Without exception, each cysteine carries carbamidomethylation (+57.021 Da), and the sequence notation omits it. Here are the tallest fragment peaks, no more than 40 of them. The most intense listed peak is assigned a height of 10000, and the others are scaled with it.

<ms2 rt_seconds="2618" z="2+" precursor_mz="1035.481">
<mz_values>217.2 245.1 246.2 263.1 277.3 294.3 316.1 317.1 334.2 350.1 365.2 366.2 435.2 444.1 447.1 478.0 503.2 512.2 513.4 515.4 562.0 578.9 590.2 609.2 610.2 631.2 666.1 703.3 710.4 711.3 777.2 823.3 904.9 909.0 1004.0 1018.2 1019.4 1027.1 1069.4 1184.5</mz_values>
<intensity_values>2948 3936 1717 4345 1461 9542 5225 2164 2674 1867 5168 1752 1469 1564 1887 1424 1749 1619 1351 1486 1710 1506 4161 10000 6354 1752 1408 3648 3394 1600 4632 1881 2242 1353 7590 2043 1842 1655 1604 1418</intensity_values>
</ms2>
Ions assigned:
  609.2 y(5)
  294.3 y(2)
  365.2 y(3)
  263.1 b(2)
  245.1 b(2)-H2O
  703.3 y(12)²⁺
  710.4 y(6)
  904.9 y(16)²⁺
  350.1 b(3)
  366.2 y(3) M+1
  562.0 b(5)-NH3
  512.2 y(4)
  711.3 y(6) M+1
  666.1 b(6)
Proposed peptide: DM[Oxidation]SQTSLSHEDITPFAFK (confidence 0.50); or DM[Oxidation]SQTSISHEDITPFAFK (confidence 0.50)
Mass alone cannot separate the I and L versions.

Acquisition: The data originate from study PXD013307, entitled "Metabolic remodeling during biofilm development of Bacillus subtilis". The material is from Bacillus subtilis subsp. subtilis NCIB 3610 = ATCC 6051 = DSM 10. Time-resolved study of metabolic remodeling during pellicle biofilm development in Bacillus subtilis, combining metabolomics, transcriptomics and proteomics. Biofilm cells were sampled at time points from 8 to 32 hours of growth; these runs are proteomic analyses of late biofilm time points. Sample details: strain: NCIB 3610; material: pellicle biofilm cells; time: 28 h. The protease used was trypsin. The experiment used HCD for fragmentation. The fragment scans are low resolution (about ±0.5 m/z).